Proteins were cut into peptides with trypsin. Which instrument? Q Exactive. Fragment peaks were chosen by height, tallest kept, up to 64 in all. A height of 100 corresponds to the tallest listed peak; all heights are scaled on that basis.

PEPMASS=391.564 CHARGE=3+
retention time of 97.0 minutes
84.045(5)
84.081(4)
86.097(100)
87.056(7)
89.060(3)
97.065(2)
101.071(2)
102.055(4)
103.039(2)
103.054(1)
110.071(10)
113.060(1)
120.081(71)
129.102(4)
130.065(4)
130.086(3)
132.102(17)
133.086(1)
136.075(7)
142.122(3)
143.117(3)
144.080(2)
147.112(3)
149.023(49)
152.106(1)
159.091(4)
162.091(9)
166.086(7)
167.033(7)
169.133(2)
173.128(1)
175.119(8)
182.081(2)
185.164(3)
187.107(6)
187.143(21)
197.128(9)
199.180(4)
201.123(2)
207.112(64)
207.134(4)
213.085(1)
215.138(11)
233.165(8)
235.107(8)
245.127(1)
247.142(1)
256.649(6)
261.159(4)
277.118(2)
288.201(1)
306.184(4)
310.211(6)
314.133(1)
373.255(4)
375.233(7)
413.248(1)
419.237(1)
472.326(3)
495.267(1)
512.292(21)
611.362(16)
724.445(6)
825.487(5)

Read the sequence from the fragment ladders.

A precursor at m/z 391.564 with charge 3+ means a neutral mass of 1171.670 Da.

Stepping through the y ions from the C-terminus, beginning from water plus a proton (19.018):
y1 175.119: +156.101 = R
y2 288.201: +113.082 = L/I
y3 375.233: +87.032 = S
y4 512.292: +137.059 = H
y5 611.362: +99.070 = V
y6 724.445: +113.083 = L/I
y7 825.487: +101.042 = T
Spacing between the final y ion and MH+: 347.19 = an unread stretch

Together the steps give [347.19]TLVHSLR, with each open stretch written as its mass. L = Leu or Ile.

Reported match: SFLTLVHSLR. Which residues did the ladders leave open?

SFL accounts for the 347.19 gap (calc. 347.185).
Calculated mass 1171.671 Da; observed 1171.670 Da.

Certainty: very high, 99%
Annotation: 175.12 = y1 | 288.20 = y2 | 375.23 = y3 | 512.29 = y4 | 256.65 = y4^2+ | 611.36 = y5 | 306.18 = y5^2+ | 724.45 = y6 | 825.49 = y7 | 413.25 = y7^2+ | 235.11 = b2 | 495.27 = y4-17 | 207.11 = a2 | 173.13 = internal SL-28 | 187.14 = internal LT-28 | 197.13 = internal LT-18 | 201.12 = internal SL | 215.14 = internal LT | 233.17 = internal FL-28 | 261.16 = internal FL | 86.10 = immonium L/I | 110.07 = immonium H | 120.08 = immonium F